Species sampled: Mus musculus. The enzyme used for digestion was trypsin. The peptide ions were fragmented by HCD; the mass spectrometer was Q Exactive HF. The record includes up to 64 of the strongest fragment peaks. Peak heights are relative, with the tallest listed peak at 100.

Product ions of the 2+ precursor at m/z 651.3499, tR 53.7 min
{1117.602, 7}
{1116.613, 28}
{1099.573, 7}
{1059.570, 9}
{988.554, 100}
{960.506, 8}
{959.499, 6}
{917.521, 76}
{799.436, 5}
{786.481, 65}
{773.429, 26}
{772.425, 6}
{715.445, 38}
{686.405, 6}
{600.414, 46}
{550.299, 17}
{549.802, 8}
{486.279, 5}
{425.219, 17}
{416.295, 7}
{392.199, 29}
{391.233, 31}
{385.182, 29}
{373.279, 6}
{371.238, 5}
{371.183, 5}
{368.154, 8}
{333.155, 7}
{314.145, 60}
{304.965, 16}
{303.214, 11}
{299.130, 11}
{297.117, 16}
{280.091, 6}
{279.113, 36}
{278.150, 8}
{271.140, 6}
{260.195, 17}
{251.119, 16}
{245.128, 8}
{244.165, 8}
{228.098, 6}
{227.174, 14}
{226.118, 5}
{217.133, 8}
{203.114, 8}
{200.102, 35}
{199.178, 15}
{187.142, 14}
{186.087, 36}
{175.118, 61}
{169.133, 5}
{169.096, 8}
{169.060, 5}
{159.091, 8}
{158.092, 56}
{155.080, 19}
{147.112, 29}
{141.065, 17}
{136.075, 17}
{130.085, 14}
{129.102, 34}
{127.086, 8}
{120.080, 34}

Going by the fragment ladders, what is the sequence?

The 2+ precursor at m/z 651.3499 corresponds to a neutral mass of 1300.685 Da.

Here is the y series, read from the C-terminus and starting from water plus a proton (19.018):
y1 175.118: +156.100 = R
y2 303.214: +128.096 = K
y3 416.295: +113.081 = L/I
y5 600.414: +184.119 = tentatively A + L/I, order unknown
y6 715.445: +115.031 = D
y7 786.481: +71.036 = A
y8 917.521: +131.040 = M
y9 988.554: +71.033 = A
y10 1116.613: +128.059 = Q
Delta (MH+ - last y): 185.08 = tentatively A + N, or G + Q, order unknown

Stepping through the b ions from the N-terminus, beginning from a proton (1.007):
b2 186.087: +185.080 = tentatively A + N, or G + Q, order unknown
b3 314.145: +128.058 = Q
b4 385.182: +71.037 = A

These singly charged ions give only part of the sequence: <185.080>QAMAD<184.119>LKR. L is written for L/I.

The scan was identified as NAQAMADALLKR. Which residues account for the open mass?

185.080 = NA (calculated 185.080)
184.119 = AL (calculated 184.121)
Total: 1300.692 Da calculated, 1300.685 Da from the precursor.

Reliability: high, 99%
Interpreted peaks:
  988.554 y9
  917.521 y8
  786.481 y7
  175.118 y1
  314.145 b3
  158.092 a2
  600.414 y5
  715.445 y6
  186.087 b2
  200.102 int. AQ
  385.182 b4
  1116.613 y10
  550.299 y10-NH3++
  297.117 b3-NH3
  199.178 int. LL-CO
  227.174 int. LL
  303.214 y2
  549.802 y10-H2O++
  368.154 b4-NH3
  416.295 y3
  271.140 int. AQA
  169.060 b2-NH3